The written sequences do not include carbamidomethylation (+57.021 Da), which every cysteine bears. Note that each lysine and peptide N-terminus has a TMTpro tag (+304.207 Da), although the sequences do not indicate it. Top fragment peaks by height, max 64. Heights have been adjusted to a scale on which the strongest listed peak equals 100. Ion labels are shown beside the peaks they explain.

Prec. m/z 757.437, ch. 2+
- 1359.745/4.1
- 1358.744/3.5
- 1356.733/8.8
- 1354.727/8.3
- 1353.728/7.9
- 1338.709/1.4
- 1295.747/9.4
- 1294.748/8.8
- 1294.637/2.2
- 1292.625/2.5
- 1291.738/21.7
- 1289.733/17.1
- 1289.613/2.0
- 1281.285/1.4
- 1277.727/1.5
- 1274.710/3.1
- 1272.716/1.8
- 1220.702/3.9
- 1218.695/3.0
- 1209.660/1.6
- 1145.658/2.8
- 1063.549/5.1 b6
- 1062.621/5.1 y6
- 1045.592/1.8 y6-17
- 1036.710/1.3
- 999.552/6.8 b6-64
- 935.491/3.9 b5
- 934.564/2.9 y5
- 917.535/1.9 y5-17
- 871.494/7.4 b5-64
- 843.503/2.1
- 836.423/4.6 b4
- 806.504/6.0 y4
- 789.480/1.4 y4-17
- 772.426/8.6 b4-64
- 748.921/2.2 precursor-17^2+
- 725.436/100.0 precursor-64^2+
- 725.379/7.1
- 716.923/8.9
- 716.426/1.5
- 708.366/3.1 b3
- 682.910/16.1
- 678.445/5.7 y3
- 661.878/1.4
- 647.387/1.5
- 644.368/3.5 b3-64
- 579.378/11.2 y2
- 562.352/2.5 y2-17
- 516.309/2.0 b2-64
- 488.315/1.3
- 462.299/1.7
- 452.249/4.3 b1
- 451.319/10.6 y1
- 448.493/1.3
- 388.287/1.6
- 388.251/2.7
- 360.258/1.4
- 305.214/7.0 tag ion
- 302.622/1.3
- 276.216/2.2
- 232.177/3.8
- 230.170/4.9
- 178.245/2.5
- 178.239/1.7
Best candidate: M[Oxidation]QQQVQK
Estimated confidence: 0.99
Calculated monoisotopic mass: 1512.8579 Da | Share of listed intensity explained: 53% | Bond coverage: 6 of 6 | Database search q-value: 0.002 | Protein match: Hsp70-binding protein 1 (HSPBP1, Q9NZL4) | Taxon: Homo sapiens | Observed mass: 1512.859 Da | Cleavage: one end was not made by the enzyme | Order taken from the database: none

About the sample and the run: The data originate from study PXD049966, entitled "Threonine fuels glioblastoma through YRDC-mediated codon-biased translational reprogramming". The material is from Homo sapiens. Conditions of this sample: strain: GSC456; material: glioblastoma stem cells; health: glioblastoma; fraction: 04. Cleavage enzyme: trypsin. The measurements used Orbitrap Fusion Lumos as the mass spectrometer and HCD for fragmentation.